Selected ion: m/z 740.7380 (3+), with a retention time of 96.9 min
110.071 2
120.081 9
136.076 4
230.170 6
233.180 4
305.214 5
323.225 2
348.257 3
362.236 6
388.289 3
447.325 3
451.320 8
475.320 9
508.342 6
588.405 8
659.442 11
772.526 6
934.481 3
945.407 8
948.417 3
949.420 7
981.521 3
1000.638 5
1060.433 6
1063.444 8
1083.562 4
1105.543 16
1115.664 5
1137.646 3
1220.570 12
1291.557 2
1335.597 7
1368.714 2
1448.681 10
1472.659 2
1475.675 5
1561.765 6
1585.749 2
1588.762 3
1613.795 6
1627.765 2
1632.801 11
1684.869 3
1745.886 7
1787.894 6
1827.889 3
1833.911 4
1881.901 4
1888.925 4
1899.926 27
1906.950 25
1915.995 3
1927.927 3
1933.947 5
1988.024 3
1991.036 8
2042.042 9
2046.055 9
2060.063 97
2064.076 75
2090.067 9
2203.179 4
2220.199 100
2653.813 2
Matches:
- (tmtpro)-GIIAILDDAC(cam)MNVGK(tmtpro) plus a sodium ion in place of a proton (+21.982 Da), site not determined | 90%
Protein match: Unconventional myosin-Id (Myo1d, Q63357); Location: 451-465; Organism: Rattus norvegicus; Observed mass: 2219.192 Da
Identified fragments:
* 305.214 = whole tag
* 362.236 = b1
* 447.325 = a2
* 451.320 = y1
* 475.320 = b2
* 508.342 = y2
* 588.405 = b3
* 659.442 = b4
* 772.526 = b5
* 1000.638 = b7
* 1083.562 = y7
* 1137.646 = b8
* 1220.570 = y8
* 1335.597 = y9
* 1368.714 = b10
* 1448.681 = y10
* 1561.765 = y11
* 1613.795 = b12
* 1632.801 = y12
* 1745.886 = y13
* 2220.199 = precursor

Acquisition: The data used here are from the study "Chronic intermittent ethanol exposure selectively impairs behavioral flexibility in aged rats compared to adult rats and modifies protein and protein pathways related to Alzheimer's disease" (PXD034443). Derived from Rattus norvegicus. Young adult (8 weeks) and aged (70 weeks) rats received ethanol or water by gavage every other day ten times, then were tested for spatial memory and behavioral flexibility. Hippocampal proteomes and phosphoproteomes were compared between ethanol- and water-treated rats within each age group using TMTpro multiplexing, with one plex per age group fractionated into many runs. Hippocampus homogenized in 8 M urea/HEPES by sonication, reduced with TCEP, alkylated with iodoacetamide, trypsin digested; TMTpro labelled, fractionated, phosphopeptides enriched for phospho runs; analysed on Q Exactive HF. Sample conditions: material: hippocampus; time: aged (70 weeks old at start); tmt mix: ethanol gavage and water gavage rats; fraction: 11. The protease here was trypsin. Instrument: Q Exactive HF.